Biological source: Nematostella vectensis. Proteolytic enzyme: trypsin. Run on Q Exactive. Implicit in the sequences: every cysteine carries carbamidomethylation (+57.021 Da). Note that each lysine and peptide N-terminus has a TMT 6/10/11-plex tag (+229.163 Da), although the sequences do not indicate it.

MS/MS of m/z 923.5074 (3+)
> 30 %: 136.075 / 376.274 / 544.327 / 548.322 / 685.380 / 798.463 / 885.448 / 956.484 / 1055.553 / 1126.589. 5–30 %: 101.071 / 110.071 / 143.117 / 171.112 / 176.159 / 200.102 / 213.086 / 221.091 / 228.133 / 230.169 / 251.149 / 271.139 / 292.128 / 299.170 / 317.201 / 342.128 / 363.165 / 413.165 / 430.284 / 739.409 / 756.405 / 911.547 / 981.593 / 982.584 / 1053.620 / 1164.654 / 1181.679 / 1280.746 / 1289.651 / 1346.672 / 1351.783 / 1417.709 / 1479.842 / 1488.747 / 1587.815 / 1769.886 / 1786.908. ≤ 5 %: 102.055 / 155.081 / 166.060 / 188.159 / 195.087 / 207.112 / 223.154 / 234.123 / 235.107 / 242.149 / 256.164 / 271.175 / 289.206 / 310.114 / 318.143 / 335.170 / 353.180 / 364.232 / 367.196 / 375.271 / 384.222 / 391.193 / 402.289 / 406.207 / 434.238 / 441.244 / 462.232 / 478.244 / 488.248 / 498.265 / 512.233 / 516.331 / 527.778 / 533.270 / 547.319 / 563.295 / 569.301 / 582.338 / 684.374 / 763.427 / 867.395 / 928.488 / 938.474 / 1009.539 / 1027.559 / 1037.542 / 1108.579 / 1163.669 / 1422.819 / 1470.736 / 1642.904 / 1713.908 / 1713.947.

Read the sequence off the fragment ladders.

From precursor m/z 923.5074 and charge 3+, the neutral mass comes to 2767.500 Da.

y ladder (C-terminus first), start = water + proton (19.018):
y1 376.274: +357.256 = K(+229.16)
y3 548.322: +172.048 = a mass that would fit D + G
y4 685.380: +137.058 = H
y5 798.463: +113.083 = L/I
y6 911.547: +113.084 = L/I
y7 982.584: +71.037 = A
y8 1053.620: +71.036 = A
y9 1181.679: +128.059 = Q
y10 1280.746: +99.067 = V
y11 1351.783: +71.037 = A
y12 1422.819: +71.036 = A
y13 1479.842: +57.023 = G
y14 1642.904: +163.062 = Y
y15 1713.947: +71.043 = A
Difference between MH+ and the last y ion: 1054.56 = a gap that this step does not resolve

Beginning at a proton (1.007), read the b ions from the N-terminus:
b1 317.201: +316.194 = S with the terminal +229.16
b2 430.284: +113.083 = L/I
b3 544.327: +114.043 = N
b5 756.405: +212.078 = a mass that would fit D + P
b6 885.448: +129.043 = E
b7 956.484: +71.036 = A
b8 1055.553: +99.069 = V
b9 1126.589: +71.036 = A
b10 1289.651: +163.062 = Y
b11 1346.672: +57.021 = G
b12 1417.709: +71.037 = A
b13 1488.747: +71.038 = A
b14 1587.815: +99.068 = V
b16 1786.908: +199.093 = a mass that would fit A + Q

These singly charged ions give only part of the sequence: SLN{212.078}EAVAYGAAVQAALLH{172.048}K. Mass does not tell L from I, so L stands for either.

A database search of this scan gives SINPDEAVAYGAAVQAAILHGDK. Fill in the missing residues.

Gap 212.078 -> PD (212.080)
Gap 172.048 -> GD (172.048)
The whole peptide comes to 2767.491 Da, against 2767.500 measured.

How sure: almost certain
Matched peaks:
b7 956.48
y4 685.38
b9 1126.59
b8 1055.55
y3 548.32
y1 376.27
y5 798.46
b6 885.45
b3 544.33
immonium Y 136.08
b11 1346.67
b5 756.41
whole tag 230.17
immonium H 110.07
internal-AYG 292.13
b10 1289.65
y6 911.55
y8 1053.62
b12 1417.71
b16-NH3 1769.89
y7 982.58
internal-QA 200.10
internal-AVQ 299.17
y9 1181.68
b2 430.28
b13 1488.75
internal-QAA 271.14
b1 317.20
internal-PDE 342.13
internal-AYGA 363.17
y9-NH3 1164.65
y10 1280.75
internal-IN 228.13
b16 1786.91
internal-YG 221.09
internal-PD 213.09
internal-AV 171.11
immonium Q 101.07
internal-PDEA 413.17
y13 1479.84
y11 1351.78
internal-LH 251.15
b14 1587.82
internal-AV-CO 143.12
b7-H2O 938.47
internal-AY 235.11
immonium E 102.06
a2 402.29
b8-H2O 1037.54
a8 1027.56
b9-H2O 1108.58
internal-AVA 242.15
internal-AAI 256.16
internal-QAAI 384.22
internal-AY-CO 207.11
a3 516.33
y14 1642.90
internal-LH-CO 223.15
y12 1422.82
internal-VAYG 391.19
internal-HG 195.09
a1 289.21
y9-H2O 1163.67
a7 928.49
internal-HGD 310.11
y9-H2O++ 582.34
internal-ILH 364.23
b13-H2O 1470.74
y15 1713.95
internal-PDEAV 512.23